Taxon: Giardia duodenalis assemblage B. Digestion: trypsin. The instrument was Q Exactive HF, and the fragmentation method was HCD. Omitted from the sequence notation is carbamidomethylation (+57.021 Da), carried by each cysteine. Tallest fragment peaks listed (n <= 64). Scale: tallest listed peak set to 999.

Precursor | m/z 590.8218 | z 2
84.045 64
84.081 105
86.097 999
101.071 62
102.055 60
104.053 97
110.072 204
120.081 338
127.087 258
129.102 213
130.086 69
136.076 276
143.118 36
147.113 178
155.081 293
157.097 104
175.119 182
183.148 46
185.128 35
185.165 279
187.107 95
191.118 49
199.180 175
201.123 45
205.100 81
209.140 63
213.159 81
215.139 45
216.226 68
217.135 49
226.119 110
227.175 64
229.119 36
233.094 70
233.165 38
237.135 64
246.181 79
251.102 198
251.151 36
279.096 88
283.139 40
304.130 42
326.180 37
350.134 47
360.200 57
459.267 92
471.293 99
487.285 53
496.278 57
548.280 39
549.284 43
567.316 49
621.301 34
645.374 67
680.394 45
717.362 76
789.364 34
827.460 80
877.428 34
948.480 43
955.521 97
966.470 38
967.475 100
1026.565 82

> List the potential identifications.
#1 GPAGAFLASYVK, very high, 99%

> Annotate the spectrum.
{"84.081": "Imm-K-NH3", "86.097": "Imm-L/I", "120.081": "Imm-F", "127.087": "a2", "129.102": "y1-H2O", "130.086": "y1-NH3", "136.076": "Imm-Y", "147.113": "y1", "155.081": "b2", "185.128": "internal LA", "226.119": "b3", "233.094": "internal SY-H2O", "246.181": "y2", "251.102": "internal SY", "283.139": "b4", "496.278": "y4", "567.316": "y5", "680.394": "y6", "827.460": "y7", "955.521": "y9", "1026.565": "y10"}

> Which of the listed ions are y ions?
y1, y2, y4, y5, y6, y7, y9 and y10.